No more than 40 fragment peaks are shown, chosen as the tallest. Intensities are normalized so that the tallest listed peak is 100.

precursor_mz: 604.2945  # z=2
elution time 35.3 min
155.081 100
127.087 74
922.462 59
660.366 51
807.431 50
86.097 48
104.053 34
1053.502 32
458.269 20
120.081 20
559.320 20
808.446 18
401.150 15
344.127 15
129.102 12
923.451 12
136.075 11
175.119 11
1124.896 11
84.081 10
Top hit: GPMDFTTPVSR 99%
Elemental formula: C52H82N14O17S
Calculated monoisotopic mass: 1206.5703 Da
Error: +3.4 ppm
Share of listed intensity explained: 80%
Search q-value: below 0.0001
Source protein: Anthranilate synthase component 1 (trpE, A0A0H3C9J6)
Location: 218-228
Taxon: Caulobacter vibrioides
Interpreted peaks: 175.119: y1 +R, 458.269: y4 +PVS, 559.320: y5 +T, 660.366: y6 +T, 807.431: y7 +F, 922.462: y8 +D, 1053.502: y9 +M, 155.081: b2 +GP, 401.150: b4 +MD, 127.087: a2, 344.127: internal PMD, 104.053: Imm-M, 120.081: Imm-F

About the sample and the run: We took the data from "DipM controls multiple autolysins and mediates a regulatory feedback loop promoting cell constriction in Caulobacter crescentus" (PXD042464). The sample is from Caulobacter vibrioides. Conditions of this sample: strain: NA1000 derivative; material: cells; extract: anti-FLAG co-immunoprecipitation after formaldehyde crosslinking. For digestion, trypsin was used. Tandem mass spectra were obtained on Q Exactive Plus by means of HCD fragmentation.